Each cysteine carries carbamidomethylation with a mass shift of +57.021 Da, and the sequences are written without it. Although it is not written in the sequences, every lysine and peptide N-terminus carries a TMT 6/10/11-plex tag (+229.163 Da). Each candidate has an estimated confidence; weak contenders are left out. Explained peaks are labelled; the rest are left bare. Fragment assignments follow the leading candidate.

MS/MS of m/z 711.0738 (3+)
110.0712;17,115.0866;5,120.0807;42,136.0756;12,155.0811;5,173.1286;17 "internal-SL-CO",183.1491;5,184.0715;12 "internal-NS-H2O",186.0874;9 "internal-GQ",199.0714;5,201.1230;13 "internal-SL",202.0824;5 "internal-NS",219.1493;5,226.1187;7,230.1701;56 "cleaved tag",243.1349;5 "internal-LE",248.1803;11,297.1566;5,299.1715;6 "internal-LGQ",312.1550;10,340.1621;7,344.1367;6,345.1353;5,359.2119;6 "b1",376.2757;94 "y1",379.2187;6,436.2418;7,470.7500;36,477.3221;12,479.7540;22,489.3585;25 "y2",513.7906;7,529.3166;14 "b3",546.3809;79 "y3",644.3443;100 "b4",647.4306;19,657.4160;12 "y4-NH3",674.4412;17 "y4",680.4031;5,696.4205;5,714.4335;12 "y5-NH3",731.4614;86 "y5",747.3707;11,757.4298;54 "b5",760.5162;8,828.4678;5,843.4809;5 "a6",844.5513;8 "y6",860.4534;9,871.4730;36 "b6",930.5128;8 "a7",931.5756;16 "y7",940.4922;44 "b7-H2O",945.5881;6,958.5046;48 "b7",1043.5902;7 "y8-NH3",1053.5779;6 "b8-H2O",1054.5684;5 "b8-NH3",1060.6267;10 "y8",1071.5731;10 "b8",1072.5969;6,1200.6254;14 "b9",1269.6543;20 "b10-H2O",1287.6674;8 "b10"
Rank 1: EGLDINSLESLGQGIK (prob. 99%)
Modified residues: only the fixed ones | Calculated mass: 2130.1938 Da | Error: +2.7 ppm | Explained intensity: 74% | Protein match: Calsyntenin-2 (CLSTN2, Q9H4D0) | Protein's organism: Homo sapiens | Observed mass: 2130.200 Da | Order not shown by the fragments: G2-L3

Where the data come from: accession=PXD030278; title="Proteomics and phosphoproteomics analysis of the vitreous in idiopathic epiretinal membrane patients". Sample: Homo sapiens. Recorded for this sample: material: vitreous humor. Cleaved with trypsin. Acquisition details: instrument Orbitrap Exploris 480, fragmentation HCD.